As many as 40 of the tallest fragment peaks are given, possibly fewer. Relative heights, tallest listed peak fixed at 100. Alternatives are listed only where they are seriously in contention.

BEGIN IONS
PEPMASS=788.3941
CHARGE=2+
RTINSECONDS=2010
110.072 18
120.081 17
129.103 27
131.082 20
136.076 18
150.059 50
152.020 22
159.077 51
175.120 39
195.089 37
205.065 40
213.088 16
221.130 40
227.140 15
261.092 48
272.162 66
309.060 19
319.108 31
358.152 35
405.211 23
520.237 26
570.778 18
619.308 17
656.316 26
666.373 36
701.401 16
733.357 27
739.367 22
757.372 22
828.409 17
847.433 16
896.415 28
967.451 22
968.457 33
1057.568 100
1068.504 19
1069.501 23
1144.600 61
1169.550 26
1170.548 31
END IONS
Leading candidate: M(+15.99)GNISPLTGTNGEIR
Conf.: 90%
Runners-up: none close
PTMs: oxidation on M1
Calculated monoisotopic mass: 1574.7723 Da
Matched intensity: 29%
Cleavages seen: 6 of 14
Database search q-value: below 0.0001
Annotation: 175.120 (y1); 205.065 (b2); 272.162 (internal LTG); 319.108 (b3); 847.433 (y8); 1057.568 (y10); 1144.600 (y11)

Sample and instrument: Protein digestion was performed with trypsin. MS/MS fragmentation: HCD.